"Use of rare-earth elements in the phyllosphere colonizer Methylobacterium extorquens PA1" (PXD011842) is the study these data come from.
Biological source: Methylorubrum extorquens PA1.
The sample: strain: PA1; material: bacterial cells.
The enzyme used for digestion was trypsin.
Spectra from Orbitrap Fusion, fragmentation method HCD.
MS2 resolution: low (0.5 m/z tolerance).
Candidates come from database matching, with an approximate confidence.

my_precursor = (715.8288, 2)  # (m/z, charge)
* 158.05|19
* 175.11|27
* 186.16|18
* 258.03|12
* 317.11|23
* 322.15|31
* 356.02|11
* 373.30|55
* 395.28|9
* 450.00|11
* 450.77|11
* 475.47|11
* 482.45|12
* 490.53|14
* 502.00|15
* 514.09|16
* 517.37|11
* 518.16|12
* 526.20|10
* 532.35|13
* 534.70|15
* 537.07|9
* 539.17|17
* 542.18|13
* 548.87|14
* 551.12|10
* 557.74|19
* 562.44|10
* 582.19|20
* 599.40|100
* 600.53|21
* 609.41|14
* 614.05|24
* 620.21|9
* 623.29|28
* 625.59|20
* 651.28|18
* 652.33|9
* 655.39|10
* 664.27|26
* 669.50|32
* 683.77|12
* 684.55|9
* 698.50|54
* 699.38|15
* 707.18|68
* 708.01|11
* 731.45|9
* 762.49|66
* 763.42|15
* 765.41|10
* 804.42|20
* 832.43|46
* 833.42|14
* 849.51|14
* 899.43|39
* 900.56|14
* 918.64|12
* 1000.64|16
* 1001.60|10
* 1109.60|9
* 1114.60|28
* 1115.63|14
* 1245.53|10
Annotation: 175.11: y1 | 186.16: b2 | 317.11: b3 | 373.30: y3 | 532.35: b5 | 599.40: y5 | 600.53: y5 isotope | 651.28: b6-H2O | 669.50: b6 | 707.18: parent-H2O^2+ | 762.49: y6 | 763.42: y6 isotope | 804.42: a7 | 832.43: b7 | 833.42: b7 isotope | 899.43: y7 | 900.56: y7 isotope | 1000.64: y8 | 1001.60: y8 isotope | 1114.60: y9 | 1115.63: y9 isotope | 1245.53: y10
Interpretation: NAMNTHYPEPTR
Estimated confidence: secure
Modified residues: none | Elemental formula: C60H91N19O20S | Precursor error: +1.5 ppm | Backbone bonds with an ion: 8 of 11 | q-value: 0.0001 | From protein: Acetolactate synthase small subunit (ilvN, A0A1S1P219) | Protein's organism: Methylorubrum extorquens | Order not shown by the fragments: N1-A2, P8-E9, P10-T11